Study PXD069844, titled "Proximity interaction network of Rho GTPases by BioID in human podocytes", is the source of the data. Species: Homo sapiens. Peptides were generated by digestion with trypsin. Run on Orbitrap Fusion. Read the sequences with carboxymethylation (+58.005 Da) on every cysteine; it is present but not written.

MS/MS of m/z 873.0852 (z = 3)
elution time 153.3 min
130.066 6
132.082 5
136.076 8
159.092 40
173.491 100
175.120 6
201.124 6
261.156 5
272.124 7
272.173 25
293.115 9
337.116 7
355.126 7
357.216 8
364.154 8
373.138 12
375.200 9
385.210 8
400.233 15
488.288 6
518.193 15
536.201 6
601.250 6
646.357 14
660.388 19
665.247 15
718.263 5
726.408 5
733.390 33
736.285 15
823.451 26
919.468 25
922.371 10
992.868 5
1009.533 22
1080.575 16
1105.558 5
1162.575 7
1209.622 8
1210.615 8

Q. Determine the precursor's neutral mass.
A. Neutral mass: 2616.234 Da; formula: (m/z − 1.00728) × 3.

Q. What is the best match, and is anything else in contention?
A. VGDIIDINEEVEEGWWSGTLNNK
Match confidence: 0.99

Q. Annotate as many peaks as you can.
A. 159.092 immonium W, 261.156 y2, 272.124 b3, 355.126 int. NEE-H2O, 357.216 a4, 373.138 int. NEE, 375.200 y3, 385.210 b4, 488.288 y4, 646.357 y6, 726.408 b7, 733.390 y7, 919.468 y8, 1105.558 y9, 1162.575 y10

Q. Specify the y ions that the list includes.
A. y2, y3, y4, y6, y7, y8, y9 and y10.